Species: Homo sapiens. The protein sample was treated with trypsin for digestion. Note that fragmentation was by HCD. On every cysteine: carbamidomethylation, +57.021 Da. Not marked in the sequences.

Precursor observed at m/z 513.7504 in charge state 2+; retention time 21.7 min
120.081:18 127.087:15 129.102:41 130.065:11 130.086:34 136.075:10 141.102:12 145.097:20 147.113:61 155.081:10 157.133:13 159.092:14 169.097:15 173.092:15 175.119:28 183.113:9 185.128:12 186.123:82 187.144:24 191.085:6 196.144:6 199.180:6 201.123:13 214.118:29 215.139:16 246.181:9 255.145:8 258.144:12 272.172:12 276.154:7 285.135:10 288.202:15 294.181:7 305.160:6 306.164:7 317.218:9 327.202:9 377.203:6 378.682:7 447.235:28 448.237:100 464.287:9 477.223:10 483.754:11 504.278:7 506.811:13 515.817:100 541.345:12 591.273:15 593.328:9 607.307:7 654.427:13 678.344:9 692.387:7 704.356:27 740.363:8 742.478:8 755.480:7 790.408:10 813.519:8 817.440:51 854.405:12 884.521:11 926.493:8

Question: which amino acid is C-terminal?
Lysine, i.e. K.

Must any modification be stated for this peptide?
Yes. To be listed: oxidation on M4.

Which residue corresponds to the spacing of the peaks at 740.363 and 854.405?
Here the gap is 114.042, a match for asparagine (N) with its residue mass of 114.043.

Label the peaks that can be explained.
147.113 (y1+), 246.181 (y2+), 317.218 (y3+), 464.287 (y4+), 593.328 (y5+), 740.363 (y6+), 854.405 (y7+), 173.092 (b2+), 129.102 (y1-H2O+), 130.086 (y1-NH3+), 790.408 (y7-CH4SO+), 155.081 (b2-H2O+), 145.097 (a2+), 120.081 (imm F)

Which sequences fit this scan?
* ATNM(ox)EFAVK, 99%

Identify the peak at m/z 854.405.
m/z 854.405 is assigned as y7+, that is, the last 7 residues (NMEFAVK), charge 1+.